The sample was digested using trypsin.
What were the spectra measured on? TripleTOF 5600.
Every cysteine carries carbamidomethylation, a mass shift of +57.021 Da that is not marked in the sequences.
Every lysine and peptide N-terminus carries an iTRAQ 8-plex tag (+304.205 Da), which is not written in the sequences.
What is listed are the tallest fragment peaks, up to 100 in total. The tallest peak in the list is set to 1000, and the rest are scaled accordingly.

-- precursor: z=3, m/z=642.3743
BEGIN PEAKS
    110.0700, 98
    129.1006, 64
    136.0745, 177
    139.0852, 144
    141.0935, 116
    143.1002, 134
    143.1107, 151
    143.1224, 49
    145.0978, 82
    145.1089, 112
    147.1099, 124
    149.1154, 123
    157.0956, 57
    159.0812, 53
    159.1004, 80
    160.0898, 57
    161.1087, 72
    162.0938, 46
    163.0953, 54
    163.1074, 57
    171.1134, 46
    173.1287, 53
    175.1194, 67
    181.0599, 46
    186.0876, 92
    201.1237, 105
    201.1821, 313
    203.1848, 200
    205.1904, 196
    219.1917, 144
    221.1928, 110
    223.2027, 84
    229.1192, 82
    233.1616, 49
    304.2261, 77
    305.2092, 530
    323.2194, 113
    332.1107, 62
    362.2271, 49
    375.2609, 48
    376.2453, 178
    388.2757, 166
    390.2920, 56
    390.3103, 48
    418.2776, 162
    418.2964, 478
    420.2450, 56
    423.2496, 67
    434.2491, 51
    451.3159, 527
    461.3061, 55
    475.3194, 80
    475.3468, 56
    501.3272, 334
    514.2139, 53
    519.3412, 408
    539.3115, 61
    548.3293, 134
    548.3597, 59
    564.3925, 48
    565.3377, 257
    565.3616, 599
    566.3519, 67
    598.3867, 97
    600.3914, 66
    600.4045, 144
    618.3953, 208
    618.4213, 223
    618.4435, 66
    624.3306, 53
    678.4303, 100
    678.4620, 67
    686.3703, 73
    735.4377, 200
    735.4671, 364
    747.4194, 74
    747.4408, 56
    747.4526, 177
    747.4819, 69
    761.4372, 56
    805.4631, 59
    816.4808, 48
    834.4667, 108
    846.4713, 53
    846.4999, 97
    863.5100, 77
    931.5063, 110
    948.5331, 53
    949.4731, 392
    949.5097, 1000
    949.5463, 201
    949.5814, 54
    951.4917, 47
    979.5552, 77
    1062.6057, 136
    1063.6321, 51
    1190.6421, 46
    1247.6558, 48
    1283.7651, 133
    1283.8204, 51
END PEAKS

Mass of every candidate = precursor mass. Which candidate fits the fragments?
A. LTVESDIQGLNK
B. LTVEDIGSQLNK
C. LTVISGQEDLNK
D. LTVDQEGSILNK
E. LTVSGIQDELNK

Chosen: A (LTVESDIQGLNK). Matched b and y ions: 12 for A, 8 for B, 6 for C, 6 for D and 6 for E.

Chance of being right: 0.99
Peak annotations:
| m/z | ion |
|---|---|
| 305.2092 | tag ion |
| 418.2964 | b1 |
| 451.3159 | y1 |
| 501.3272 | b2-H2O |
| 519.3412 | b2 |
| 548.3293 | y2-NH3 |
| 565.3616 | y2 |
| 600.4045 | b3-H2O |
| 618.4213 | b3 |
| 735.4671 | y4 |
| 747.4526 | b4 |
| 816.4808 | b5-H2O |
| 846.4999 | y5-NH3 |
| 863.5100 | y5 |
| 931.5063 | b6-H2O |
| 949.5097 | b6 |
| 1062.6057 | b7 |
| 1190.6421 | b8 |
| 1247.6558 | b9 |